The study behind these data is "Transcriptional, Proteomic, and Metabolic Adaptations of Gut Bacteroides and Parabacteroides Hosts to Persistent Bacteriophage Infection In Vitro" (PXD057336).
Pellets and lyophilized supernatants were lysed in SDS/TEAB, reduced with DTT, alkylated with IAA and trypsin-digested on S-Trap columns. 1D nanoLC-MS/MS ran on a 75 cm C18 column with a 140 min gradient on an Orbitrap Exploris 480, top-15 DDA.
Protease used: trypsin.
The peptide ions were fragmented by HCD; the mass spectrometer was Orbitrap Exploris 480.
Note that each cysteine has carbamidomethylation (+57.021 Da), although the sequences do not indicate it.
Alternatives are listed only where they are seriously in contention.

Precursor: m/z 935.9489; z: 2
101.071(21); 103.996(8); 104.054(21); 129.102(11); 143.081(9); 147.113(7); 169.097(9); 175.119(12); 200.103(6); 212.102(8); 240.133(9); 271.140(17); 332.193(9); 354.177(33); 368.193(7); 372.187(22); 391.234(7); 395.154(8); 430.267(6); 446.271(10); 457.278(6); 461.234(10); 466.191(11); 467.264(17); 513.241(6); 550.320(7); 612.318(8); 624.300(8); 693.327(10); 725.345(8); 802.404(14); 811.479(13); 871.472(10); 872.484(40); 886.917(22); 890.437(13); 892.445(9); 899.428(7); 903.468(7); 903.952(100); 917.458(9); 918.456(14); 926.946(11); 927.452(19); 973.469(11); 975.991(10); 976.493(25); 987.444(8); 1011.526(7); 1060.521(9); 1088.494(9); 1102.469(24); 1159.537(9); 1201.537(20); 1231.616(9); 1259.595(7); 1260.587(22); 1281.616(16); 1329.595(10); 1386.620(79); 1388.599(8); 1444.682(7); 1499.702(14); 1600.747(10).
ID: AAQTIGQVDDFTYEGQK (0.99)
Calculated monoisotopic mass: 1869.8745 Da
Precursor mass error: +4.7 ppm
Intensity explained: 39%
Backbone bonds with an ion: 13 of 16
Fragment ions:
mz,ion
101.071,immonium Q
129.102,y1-H2O
143.081,b2
147.113,y1
271.140,b3
332.193,y3
354.177,b4-H2O
372.187,b4
461.234,y4
467.264,b5-H2O
624.300,y5
725.345,y6
926.946,p-H2O++
927.452,p-H2O++ iso1
987.444,y8
1102.469,y9
1201.537,y10
1329.595,y11
1386.620,y12
1499.702,y13
1600.747,y14